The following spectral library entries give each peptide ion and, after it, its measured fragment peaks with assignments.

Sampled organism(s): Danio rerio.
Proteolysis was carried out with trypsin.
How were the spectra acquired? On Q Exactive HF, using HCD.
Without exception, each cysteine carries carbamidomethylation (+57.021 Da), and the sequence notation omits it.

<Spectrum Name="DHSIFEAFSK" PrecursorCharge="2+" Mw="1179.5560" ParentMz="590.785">
<mz_array>110.072 120.081 125.072 129.103 130.087 136.076 141.102 143.118 147.113 159.091 169.134 173.129 175.119 185.164 197.129 199.180 200.140 201.124 212.854 215.139 216.135 225.099 228.135 233.165 234.146 235.082 236.067 243.134 244.167 253.094 261.160 263.140 272.174 280.167 294.167 296.198 300.171 312.178 322.116 340.126 378.163 378.253 379.235 381.212 387.199 435.197 445.660 452.249 478.303 491.730 500.288 534.240 573.257 581.300 581.780 728.362 729.333 755.507 781.341 800.359 841.440 880.406 919.436 928.481</mz_array>
<intensity_array>19 27 4 20 6 17 6 5 15 5 8 14 21 4 12 4 5 9 19 5 4 11 4 6 11 5 5 4 6 45 5 9 5 4 7 14 8 100 5 7 9 4 18 4 4 5 6 4 9 8 4 7 6 4 7 8 4 4 9 4 6 8 4 22</intensity_array>
<ion>"imm. H" "imm. F" "" "y(1)-H2O" "y(1)-NH3" "" "" "" "y(1)" "" "" "" "" "" "" "" "" "" "" "" "y(2)-H2O" "a(2)" "" "" "y(2)" "b(2)-H2O" "" "" "" "b(2)" "" "" "" "" "" "" "" "" "b(3)-H2O" "b(3)" "" "" "" "y(3)" "" "b(4)-H2O" "" "y(4)" "" "" "" "" "" "y(5)" "p-H2O^2" "y(6)" "" "" "" "b(7)" "y(7)" "" "" "y(8)"</ion>
</Spectrum>
Reliability: confident

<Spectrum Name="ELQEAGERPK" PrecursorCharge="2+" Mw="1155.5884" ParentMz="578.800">
<mz_array>110.072 120.081 129.103 130.087 147.113 171.077 175.120 189.087 197.129 199.072 201.125 212.840 215.140 225.124 226.119 231.113 258.109 261.156 314.099 332.110 353.183 356.691 360.155 371.200 372.187 389.216 413.234 448.733 449.228 457.737 466.734 470.746 488.285 514.274 514.769 517.761 526.271 545.318 550.311 560.299 560.778 561.279 569.782 586.333 625.343 651.274 657.369 669.289 692.387 712.375 750.341 768.363 786.412 798.350 803.416 821.428 825.459 878.401 897.435 914.476 915.468 932.467 940.489 1010.444</mz_array>
<intensity_array>18 22 62 16 27 9 25 10 12 8 9 11 29 11 13 100 11 28 18 13 18 8 17 15 15 16 16 18 21 9 8 13 22 24 8 12 89 9 76 11 10 22 77 33 27 15 39 9 26 47 14 13 44 10 9 70 14 15 10 23 8 9 16 8</intensity_array>
<ion>"" "" "y(1)-H2O" "y(1)-NH3" "y(1)" "" "" "" "" "" "" "" "a(2)" "b(2)-H2O" "" "" "EAG internal" "" "" "" "b(3)-H2O" "" "" "" "" "" "" "y(8)-H2O^2" "y(8)-NH3^2" "y(8)^2" "" "" "" "y(9)^2" "" "" "" "" "" "" "" "" "" "y(5)" "" "" "y(6)" "" "" "" "" "" "y(7)" "" "" "" "" "" "y(8)-NH3" "y(8)" "" "" "" ""</ion>
</Spectrum>
Reliability: confident

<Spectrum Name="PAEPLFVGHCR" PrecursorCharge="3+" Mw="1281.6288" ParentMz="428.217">
<mz_array>110.072 120.081 129.103 136.077 141.102 147.114 155.082 169.097 169.133 173.092 175.119 181.097 183.150 195.088 199.109 201.087 209.093 211.144 219.150 227.103 233.165 236.608 261.159 265.119 270.145 294.183 298.140 301.448 314.653 318.125 322.177 335.150 355.119 358.213 361.200 388.187 395.194 410.254 411.227 441.251 444.732 445.227 455.183 457.284 469.246 472.210 480.282 493.257 508.278 512.206 529.231 548.771 558.289 567.297 593.292 611.272 627.350 628.298 655.346 758.341 775.368 775.532 888.454 985.501</mz_array>
<intensity_array>6 65 2 2 26 2 2 26 2 9 8 2 22 5 2 6 2 21 6 4 3 12 2 13 3 4 33 2 8 4 2 13 2 13 2 8 14 11 2 4 4 3 2 2 3 15 9 27 27 5 100 6 1 2 2 2 6 51 17 2 40 2 10 11</intensity_array>
<ion>"imm. H" "imm. F" "" "" "a(2)" "" "" "b(2)" "" "AE-CO internal" "y(1)" "" "PL-CO internal" "GH internal" "EP-CO internal" "AE internal" "EP-H2O internal" "PL internal" "" "EP internal" "LF-CO internal" "y(3)^2" "LF internal" "y(4)^2" "a(3)" "" "b(3)" "" "y(5)^2" "y(2)-NH3" "" "y(2)" "GHC internal" "PLF internal" "" "y(6)^2" "b(4)" "" "AEPL internal" "" "y(7)^2" "" "y(3)-NH3" "PLFV internal" "" "y(3)" "a(5)" "y(8)^2" "b(5)" "y(4)-NH3" "y(4)" "y(9)-H2O^2" "" "" "y(10)^2" "y(5)-NH3" "a(6)" "y(5)" "b(6)" "y(6)-NH3" "y(6)" "" "y(7)" "y(8)"</ion>
</Spectrum>
Reliability: confident

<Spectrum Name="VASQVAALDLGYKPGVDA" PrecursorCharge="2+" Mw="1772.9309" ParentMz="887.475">
<mz_array>110.072 120.081 129.102 136.076 143.116 147.113 155.082 171.113 175.119 178.053 199.108 215.139 216.098 227.174 243.134 258.145 265.811 287.135 301.427 304.141 306.113 315.166 329.177 368.193 369.180 386.204 426.232 439.226 449.205 453.764 458.226 485.277 528.277 538.304 556.307 586.318 620.136 664.338 704.364 726.388 749.387 806.410 823.396 911.927 919.488 920.505 930.456 1034.513 1035.494 1147.583 1218.635 1289.657 1388.704 1392.199</mz_array>
<intensity_array>21 36 45 33 19 22 22 35 24 15 14 17 39 14 22 16 13 19 20 15 14 24 17 32 23 58 19 16 17 21 100 34 25 17 18 41 17 21 22 19 17 71 16 16 53 18 18 73 24 52 70 90 19 19</intensity_array>
<ion>"" "" "" "imm. Y" "a(2)" "" "PG internal" "b(2)" "" "" "" "" "SQ internal" "" "" "b(3)" "" "ASQ internal" "" "" "" "SQV internal" "" "b(4)-H2O" "b(4)-NH3" "b(4)" "" "" "DLGY internal" "" "y(5)" "b(5)" "" "b(6)-H2O" "b(6)" "y(6)" "" "" "" "" "y(7)" "y(8)" "" "" "y(9)" "" "" "y(10)" "" "y(11)" "y(12)" "y(13)" "" ""</ion>
</Spectrum>
Reliability: confident